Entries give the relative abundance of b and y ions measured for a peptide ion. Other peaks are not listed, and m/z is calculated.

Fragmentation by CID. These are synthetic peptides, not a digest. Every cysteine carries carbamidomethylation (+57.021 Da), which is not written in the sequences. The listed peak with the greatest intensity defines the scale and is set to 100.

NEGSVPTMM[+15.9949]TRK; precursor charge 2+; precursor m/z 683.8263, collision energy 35
244.093	6	b2
301.114	4	b3
388.146	6	b4
440.723	10	y7++
487.215	5	b5
490.257	3	y8++
533.773	2	y9++
551.297	2	y4
562.284	28	y10++
610.774	1	b11++
626.805	4	y11++
783.385	2	y6
816.356	12	b8
880.438	100	y7
979.506	7	y8
1066.538	2	y9
1123.560	5	y10

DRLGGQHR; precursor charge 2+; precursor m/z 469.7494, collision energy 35
175.119	10	y1
272.135	3	b2
312.178	1	y2
334.185	4	y6++
382.694	4	b7++
385.219	1	b3
412.236	100	y7++
440.236	5	y3
442.241	14	b4
554.279	4	y5
627.321	2	b6
667.363	8	y6
764.380	16	b7

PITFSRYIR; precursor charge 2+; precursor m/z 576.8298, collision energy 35
175.119	44	y1
211.144	24	b2
288.203	12	y2
304.187	8	y4++
312.192	21	b3
347.703	5	y5++
351.700	3	b6++
421.238	18	y6++
433.232	26	b7++
451.266	35	y3
459.260	6	b4
471.761	32	y7++
489.774	14	b8++
528.303	33	y8++
546.292	47	b5
607.367	5	y4
694.399	8	y5
702.393	20	b6
841.468	9	y6
865.457	27	b7
942.516	18	y7
978.541	100	b8
1055.600	2	y8

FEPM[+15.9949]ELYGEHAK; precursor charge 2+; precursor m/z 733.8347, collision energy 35
277.118	1	b2
541.273	3	y5
595.779	100	y10++
704.336	4	y6
817.420	2	y7
926.396	1	b7
946.463	3	y8
1190.551	5	y10

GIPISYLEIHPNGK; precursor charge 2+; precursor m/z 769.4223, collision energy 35
415.230	10	y4
552.289	6	y5
579.301	3	y10++
631.345	1	b6
665.373	4	y6
684.370	100	y12++
744.429	2	b7
794.416	6	y7
873.472	3	b8
907.500	6	y8
986.556	3	b9
1070.563	5	y9
1123.615	11	b10
1157.595	8	y10
1367.732	3	y12

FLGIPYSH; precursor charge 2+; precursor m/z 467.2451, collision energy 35
156.077	4	y1
243.109	1	y2
261.160	28	b2
318.181	9	b3
393.711	1	y7++
431.265	49	b4
503.225	100	y4
616.309	3	y5
673.330	74	y6
778.413	1	b7
786.414	1	y7

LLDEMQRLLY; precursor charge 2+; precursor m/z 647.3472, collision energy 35
227.175	5	b2
295.165	13	y2
342.202	6	b3
408.249	2	y3
443.726	15	b7++
471.245	3	b4
500.268	100	b8++
534.263	10	y8++
556.810	96	b9++
564.350	11	y4
602.285	3	b5
692.409	10	y5
730.344	4	b6
823.449	6	y6
886.445	20	b7
952.492	3	y7
999.529	61	b8
1067.519	14	y8
1112.613	20	b9